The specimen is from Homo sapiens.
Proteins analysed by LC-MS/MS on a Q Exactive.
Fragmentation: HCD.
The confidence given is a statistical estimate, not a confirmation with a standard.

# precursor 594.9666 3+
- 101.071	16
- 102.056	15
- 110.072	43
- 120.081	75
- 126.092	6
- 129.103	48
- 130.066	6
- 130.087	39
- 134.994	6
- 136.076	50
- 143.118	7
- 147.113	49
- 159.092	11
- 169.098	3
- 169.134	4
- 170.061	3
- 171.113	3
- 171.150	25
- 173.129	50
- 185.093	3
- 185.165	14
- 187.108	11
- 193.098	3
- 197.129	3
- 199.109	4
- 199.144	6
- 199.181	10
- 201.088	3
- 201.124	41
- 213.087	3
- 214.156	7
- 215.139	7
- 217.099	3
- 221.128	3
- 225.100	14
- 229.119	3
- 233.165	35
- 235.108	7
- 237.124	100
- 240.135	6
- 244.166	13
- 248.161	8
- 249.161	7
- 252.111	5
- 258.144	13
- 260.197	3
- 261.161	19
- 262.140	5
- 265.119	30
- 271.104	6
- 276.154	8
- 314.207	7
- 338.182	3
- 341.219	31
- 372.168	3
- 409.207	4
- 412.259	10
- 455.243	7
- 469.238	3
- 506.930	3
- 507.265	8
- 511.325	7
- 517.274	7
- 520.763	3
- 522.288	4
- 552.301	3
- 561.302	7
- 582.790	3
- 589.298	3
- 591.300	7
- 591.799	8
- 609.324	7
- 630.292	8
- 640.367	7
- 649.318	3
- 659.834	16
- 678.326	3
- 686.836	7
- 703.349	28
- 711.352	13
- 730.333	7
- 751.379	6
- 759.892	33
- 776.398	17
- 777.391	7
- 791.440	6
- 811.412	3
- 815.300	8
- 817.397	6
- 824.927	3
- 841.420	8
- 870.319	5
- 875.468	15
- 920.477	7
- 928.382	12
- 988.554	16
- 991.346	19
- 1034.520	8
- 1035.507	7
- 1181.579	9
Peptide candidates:
  TYLSHFNPRDYLEK - 0.99
Modifications: none; Molecular formula: C82H119N21O24; Theoretical neutral mass: 1781.8737 Da; Error: +2.4 ppm; Explained intensity: 57%; Protein: Nicotinamide N-methyltransferase (NNMT, P40261); Position in protein: 10-23; Measured neutral mass: 1781.878 Da; Order not shown by the fragments: P8-D10, Y11-L12
Labelled peaks: {"102.056": "E immonium", "110.072": "H immonium", "120.081": "F immonium", "129.103": "y1-H2O", "130.066": "y2-NH3^2", "130.087": "y1-NH3", "136.076": "Y immonium", "147.113": "y1", "173.129": "internal-LS-CO", "201.124": "internal-LS", "225.100": "internal-SH", "237.124": "a2", "258.144": "y2-H2O", "265.119": "b2", "276.154": "y2", "338.182": "internal-LSH", "372.168": "internal-SHF", "506.930": "y12^3", "552.301": "y4", "582.790": "y9-NH3^2", "589.298": "p-NH3^3", "591.300": "y9^2", "591.799": "y9^2 13C", "649.318": "y5-H2O", "659.834": "y10^2", "703.349": "y11^2", "751.379": "y12-NH3^2", "759.892": "y12^2", "841.420": "y13^2", "920.477": "y7", "1034.520": "y8", "1181.579": "y9"}